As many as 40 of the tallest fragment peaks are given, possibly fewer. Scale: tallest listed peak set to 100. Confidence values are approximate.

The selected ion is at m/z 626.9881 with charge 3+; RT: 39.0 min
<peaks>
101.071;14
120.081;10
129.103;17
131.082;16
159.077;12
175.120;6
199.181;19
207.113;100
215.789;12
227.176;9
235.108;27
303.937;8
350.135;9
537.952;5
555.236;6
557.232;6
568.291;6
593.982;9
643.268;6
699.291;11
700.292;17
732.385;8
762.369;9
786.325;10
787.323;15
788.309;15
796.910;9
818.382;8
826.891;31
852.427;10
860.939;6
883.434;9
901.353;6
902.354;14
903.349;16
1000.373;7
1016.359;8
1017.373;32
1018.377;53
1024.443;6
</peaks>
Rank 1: SAQESSQKQDTTIQSLK [toss-up, 60%]; alternatively LLETTDRPDGHQNNLR [long shot, 20%]
Observed mass: 1877.942 Da
Interpreted peaks for the first candidate:
Imm-Q	101.07
y1-H2O	129.10
a2	131.08
b2	159.08
b7-H2O	700.29
y13++	732.39
y14++	796.91
y15-NH3++	852.43
y15++	860.94
Probably mixed in: SFDDSGSGYC(cam)R [z=2] - y1 175.12, b2 235.11, b3 350.14, y4 555.24, y6 699.29, y7 786.33

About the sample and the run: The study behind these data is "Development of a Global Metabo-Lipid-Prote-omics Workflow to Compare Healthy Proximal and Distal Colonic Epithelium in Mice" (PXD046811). The sample originates from Mus musculus. Recorded for this sample: genotype: wild type; health: healthy. Digestion enzyme: trypsin. Data were collected with HCD fragmentation on Q Exactive HF-X.